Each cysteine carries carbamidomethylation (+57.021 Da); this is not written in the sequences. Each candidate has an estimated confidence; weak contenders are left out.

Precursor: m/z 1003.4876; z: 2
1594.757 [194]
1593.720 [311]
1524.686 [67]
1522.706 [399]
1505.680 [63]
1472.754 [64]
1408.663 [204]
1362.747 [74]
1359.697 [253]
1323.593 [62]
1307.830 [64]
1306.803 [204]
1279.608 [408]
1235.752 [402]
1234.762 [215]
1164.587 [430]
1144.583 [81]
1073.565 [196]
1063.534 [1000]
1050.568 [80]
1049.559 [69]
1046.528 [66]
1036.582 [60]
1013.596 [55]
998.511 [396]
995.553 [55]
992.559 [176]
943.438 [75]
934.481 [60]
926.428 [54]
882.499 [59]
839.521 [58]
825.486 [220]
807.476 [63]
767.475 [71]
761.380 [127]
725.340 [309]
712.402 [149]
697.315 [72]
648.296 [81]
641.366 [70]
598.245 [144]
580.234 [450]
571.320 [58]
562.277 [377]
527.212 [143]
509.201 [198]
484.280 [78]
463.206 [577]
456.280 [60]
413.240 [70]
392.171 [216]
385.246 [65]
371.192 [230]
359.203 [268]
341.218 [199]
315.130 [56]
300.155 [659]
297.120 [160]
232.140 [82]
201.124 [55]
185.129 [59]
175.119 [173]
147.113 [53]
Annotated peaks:
m/z 175.12: y1
m/z 232.14: y2
m/z 392.17: y3
m/z 463.21: y4
m/z 562.28: y5
m/z 725.34: y6
m/z 1063.53: y9
m/z 1164.59: y10
m/z 1279.61: y11
m/z 1408.66: y12
m/z 1522.71: y13
m/z 1593.72: y14
m/z 185.13: b2
m/z 300.16: b3
m/z 413.24: b4
m/z 484.28: b5
m/z 943.44: b9
m/z 1505.68: y13-NH3
m/z 385.25: a4
m/z 456.28: a5
m/z 297.12: int ANE-H2O
m/z 315.13: int ANE
m/z 371.19: int ADLA
Call: IADLANEDTPQLYVACGR [firm, 99%]
Formula: C85H136N24O30S
Calculated mass: 2004.9575 Da
Mass error: +1.6 ppm
Share of listed intensity explained: 52%
Bonds covered: 14 of 17
Protein match: Splicing factor 3B subunit 3 (SF3B3, Q15393)
Protein positions: 412-429
Precursor neutral mass: 2004.961 Da

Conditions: Taxonomy: Homo sapiens. The sample: strain: LoVo. Tandem mass spectra were obtained by HCD.